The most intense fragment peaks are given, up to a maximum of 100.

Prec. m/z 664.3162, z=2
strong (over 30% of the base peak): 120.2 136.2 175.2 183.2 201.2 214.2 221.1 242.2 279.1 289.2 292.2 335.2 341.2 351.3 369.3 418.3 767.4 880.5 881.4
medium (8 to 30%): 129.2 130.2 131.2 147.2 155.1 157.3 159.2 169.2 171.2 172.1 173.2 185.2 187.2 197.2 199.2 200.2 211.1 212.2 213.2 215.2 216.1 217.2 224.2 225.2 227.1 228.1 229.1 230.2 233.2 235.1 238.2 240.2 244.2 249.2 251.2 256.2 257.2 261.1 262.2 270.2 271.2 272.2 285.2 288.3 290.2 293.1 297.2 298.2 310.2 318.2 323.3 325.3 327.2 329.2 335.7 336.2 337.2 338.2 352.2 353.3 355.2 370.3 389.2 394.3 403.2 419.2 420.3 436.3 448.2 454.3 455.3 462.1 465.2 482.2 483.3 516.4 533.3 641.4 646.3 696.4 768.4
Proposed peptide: YGNLIAYDENR 0.99
Formula: C58H86N16O20
Monoisotopic mass: 1326.6204 Da
Intensity explained: 23%
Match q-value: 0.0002
Protein: protein-tyrosine-phosphatase (LOC410417, A0A7M7GKW3)
Neutral mass: 1326.618 Da
Order not fixed by the main ion series: Y1-G2
Identified fragments:
ion	m/z
y1	175.2
b2	221.1
y2-NH3	272.2
y2	289.2
b3-NH3	318.2
b3	335.2
y3	418.3
y3 M+1	419.2
a4	420.3
b4	448.2
y4	533.3
y5	696.4
y6	767.4
y6 M+1	768.4
y7	880.5
y7 M+1	881.4

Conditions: This sample is of Apis mellifera origin. Hemolymph hemocytes pelleted, washed with EDTA-DPBS or EDTA-ABC, cell-surface shaving with trypsin 1 h at 37°C, supernatant further digested 16 h, Omix tip cleanup; nano LC (uPAC column) on Orbitrap Exploris 240, 60 min DDA shotgun. Sample details: material: hemocytes; extract: cell-surface tryptic shaving peptides. Peptides were produced with trypsin as the protease. Fragment spectra were generated by HCD and measured on Orbitrap Exploris 240. MS2 resolution: low (0.5 m/z tolerance).